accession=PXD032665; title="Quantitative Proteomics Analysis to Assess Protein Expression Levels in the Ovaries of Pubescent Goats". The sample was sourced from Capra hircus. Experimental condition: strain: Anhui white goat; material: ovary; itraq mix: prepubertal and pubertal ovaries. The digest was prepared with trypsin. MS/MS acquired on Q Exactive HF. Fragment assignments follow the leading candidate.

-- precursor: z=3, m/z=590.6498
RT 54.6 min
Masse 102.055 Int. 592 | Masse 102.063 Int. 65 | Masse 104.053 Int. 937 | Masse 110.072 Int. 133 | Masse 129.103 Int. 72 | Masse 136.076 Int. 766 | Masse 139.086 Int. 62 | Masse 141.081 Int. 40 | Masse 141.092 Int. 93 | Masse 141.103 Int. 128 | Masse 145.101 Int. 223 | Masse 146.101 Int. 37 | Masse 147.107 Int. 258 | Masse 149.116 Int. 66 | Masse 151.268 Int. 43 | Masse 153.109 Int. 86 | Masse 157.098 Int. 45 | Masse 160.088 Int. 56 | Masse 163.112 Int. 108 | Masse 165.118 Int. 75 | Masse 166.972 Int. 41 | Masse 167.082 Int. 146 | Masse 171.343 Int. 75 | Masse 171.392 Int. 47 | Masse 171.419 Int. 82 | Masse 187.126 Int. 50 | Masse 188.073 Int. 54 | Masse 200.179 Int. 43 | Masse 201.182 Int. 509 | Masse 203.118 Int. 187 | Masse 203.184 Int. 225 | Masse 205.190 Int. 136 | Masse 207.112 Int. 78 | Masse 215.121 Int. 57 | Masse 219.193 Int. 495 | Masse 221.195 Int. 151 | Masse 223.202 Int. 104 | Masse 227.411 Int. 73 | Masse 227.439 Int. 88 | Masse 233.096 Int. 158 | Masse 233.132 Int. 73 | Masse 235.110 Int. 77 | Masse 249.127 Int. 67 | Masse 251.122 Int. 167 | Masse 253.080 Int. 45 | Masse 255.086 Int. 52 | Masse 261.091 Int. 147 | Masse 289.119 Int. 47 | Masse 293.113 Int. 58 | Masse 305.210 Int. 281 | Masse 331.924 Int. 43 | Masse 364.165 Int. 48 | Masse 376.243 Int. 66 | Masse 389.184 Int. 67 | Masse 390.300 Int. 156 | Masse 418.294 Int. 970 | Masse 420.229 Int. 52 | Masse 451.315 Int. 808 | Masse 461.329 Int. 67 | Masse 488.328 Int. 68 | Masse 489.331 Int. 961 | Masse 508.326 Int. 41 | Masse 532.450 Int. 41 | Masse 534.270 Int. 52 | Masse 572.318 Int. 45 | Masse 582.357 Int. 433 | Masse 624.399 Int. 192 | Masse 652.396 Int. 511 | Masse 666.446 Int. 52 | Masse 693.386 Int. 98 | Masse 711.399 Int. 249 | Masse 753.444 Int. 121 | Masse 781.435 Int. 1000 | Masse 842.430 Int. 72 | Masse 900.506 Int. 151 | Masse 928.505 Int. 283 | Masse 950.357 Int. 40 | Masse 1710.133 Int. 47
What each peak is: y1 (451.315), y2 (582.357), y3 (711.399), y4 (842.430), b1 (418.294), b2 (489.331), b3 (652.396), b4 (781.435), b5 (928.505), y3-18 (693.386), a1 (390.300), a2 (461.329), a3 (624.399), a4 (753.444), a5 (900.506), int. ME-28 (233.096), int. ME (261.091), int. YE (293.113), immonium E (102.055), immonium M (104.053), immonium Y (136.076), intact tag (305.210)
Rank 1: (itraq8)-IAYEFMEMK(itraq8)
Certainty: confident
Chemical formula: C67[13C]14H128N16[15N]2O21S2
Theoretical neutral mass: 1768.9353 Da
Mass error: -4.4 ppm
Matched intensity: 62%
Backbone bonds with an ion: 8 of 8
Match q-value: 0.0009
Precursor neutral mass: 1768.928 Da
Order taken from the database: none